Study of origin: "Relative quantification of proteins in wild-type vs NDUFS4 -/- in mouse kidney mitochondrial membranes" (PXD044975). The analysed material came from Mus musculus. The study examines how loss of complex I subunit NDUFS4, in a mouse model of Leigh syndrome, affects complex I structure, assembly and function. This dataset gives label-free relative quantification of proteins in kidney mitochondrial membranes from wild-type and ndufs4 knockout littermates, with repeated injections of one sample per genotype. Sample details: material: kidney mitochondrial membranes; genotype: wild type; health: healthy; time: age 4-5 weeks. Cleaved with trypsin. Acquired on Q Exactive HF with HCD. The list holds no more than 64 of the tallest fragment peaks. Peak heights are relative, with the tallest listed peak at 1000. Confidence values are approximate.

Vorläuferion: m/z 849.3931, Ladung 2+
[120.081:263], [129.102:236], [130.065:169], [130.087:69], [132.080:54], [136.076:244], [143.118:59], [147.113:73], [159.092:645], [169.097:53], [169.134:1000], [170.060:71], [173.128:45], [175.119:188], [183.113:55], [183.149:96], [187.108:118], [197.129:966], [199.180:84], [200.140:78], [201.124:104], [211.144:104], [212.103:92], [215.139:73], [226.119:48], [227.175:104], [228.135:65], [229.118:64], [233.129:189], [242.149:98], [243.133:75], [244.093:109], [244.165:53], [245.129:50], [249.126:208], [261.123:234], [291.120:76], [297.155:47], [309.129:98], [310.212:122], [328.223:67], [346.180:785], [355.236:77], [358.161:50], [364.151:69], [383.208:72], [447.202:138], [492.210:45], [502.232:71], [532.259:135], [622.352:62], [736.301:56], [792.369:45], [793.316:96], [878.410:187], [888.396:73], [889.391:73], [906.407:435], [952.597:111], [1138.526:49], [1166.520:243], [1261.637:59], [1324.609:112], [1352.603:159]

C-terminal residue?
M (methionine).

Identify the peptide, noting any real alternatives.
1. HGNPNSEGLPYWPVM (0.99)

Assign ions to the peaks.
- 136.076: immonium Y
- 159.092: immonium W
- 249.126: y2
- 291.120: b3-H2O
- 309.129: b3
- 346.180: y3
- 383.208: WPV internal
- 447.202: PYW internal
- 502.232: b10++
- 532.259: y4
- 736.301: b7
- 792.369: y6
- 793.316: b8
- 878.410: a9
- 888.396: b9-H2O
- 889.391: b9-NH3
- 906.407: b9
- 1138.526: a11
- 1166.520: b11
- 1324.609: a12
- 1352.603: b12

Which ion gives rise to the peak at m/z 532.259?
You are looking at y4 at m/z 532.259, which corresponds to the last 4 residues (WPVM), charge 1+.

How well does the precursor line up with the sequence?
theoretical_mz=849.3907; error=+2.9 ppm.